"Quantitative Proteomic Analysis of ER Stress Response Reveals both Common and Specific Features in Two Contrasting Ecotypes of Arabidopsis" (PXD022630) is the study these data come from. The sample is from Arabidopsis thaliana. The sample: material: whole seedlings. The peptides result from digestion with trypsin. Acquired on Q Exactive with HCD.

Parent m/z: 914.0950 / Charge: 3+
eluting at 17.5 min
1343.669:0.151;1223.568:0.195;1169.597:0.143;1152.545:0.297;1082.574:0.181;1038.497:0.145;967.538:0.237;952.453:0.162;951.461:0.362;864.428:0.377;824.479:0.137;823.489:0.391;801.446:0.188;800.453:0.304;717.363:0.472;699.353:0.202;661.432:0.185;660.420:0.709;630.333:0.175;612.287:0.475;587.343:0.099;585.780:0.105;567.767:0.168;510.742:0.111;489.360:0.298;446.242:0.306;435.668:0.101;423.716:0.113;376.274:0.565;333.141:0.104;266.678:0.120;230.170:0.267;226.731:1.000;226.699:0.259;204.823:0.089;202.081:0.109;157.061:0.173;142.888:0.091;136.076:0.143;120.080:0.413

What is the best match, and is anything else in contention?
{"[TMT6plex]-SEPSSFSSNASSSSSDGSYGNLK[TMT6plex]": 0.99}

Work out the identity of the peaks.
120.080	immonium F
136.076	immonium Y
202.081	internal-SN
230.170	intact tag
333.141	internal-ASSS
376.274	y1
446.242	b2
489.360	y2
630.333	b4
660.420	y4
661.432	y4 isotope
699.353	b5-H2O
717.363	b5
823.489	y5
824.479	y5 isotope
864.428	b6
951.461	b7
952.453	b7 isotope
967.538	y7
1038.497	b8
1082.574	y8
1152.545	b9
1169.597	y9
1223.568	b10
1343.669	y11